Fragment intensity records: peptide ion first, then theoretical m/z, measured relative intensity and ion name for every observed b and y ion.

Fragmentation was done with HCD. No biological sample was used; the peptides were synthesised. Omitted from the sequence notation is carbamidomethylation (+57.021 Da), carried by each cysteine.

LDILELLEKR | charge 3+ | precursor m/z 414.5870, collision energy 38
152.111 9 y2++
175.119 736 y1
229.118 823 b2
273.174 62 y4++
303.214 999 y2
329.716 126 y5++
342.202 167 b3
394.237 56 y6++
432.257 448 y3
450.779 86 y7++
455.286 7 b4
507.321 4 y8++
545.341 689 y4
564.835 4 y9++
584.329 13 b5
658.425 973 y5
787.467 967 y6
900.551 564 y7

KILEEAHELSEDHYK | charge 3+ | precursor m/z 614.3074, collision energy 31
147.113 180 y1
242.186 64 b2
310.176 181 y2
411.229 220 b7++
447.235 186 y3
475.751 276 b8++
532.293 73 b9++
562.262 106 y4
579.265 126 y9++
679.305 95 y11++
684.393 145 b6
691.305 31 y5
697.844 174 b12++
743.826 175 y12++
766.373 77 b13++
778.337 271 y6
800.368 999 y13++
821.452 71 b7
847.905 169 b14++
856.910 546 y14++
891.421 300 y7
1020.463 248 y8
1157.522 79 y9
1228.559 23 y10
1394.680 26 b12

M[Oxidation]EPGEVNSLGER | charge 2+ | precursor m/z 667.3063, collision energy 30
175.119 42 y1
277.085 202 b2
304.162 5 y2
361.183 64 y3
374.138 11 b3
431.159 5 b4
474.267 31 y4
529.267 999 y10++
560.202 10 b5
561.299 69 y5
659.271 17 b6
675.342 184 y6
774.410 189 y7
903.453 71 y8
960.474 166 y9
1057.527 998 y10
1186.570 27 y11

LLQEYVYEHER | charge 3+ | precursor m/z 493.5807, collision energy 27
175.119 118 y1
221.114 36 y3++
227.175 486 b2
304.162 116 y2
355.234 67 b3
367.167 262 y5++
416.701 212 y6++
441.220 332 y3
498.233 373 y7++
562.754 398 y8++
570.263 412 y4
626.783 883 y9++
647.340 36 b5
683.325 548 y10++
733.326 999 y5
746.408 15 b6
832.395 361 y6
995.458 403 y7
1124.501 187 y8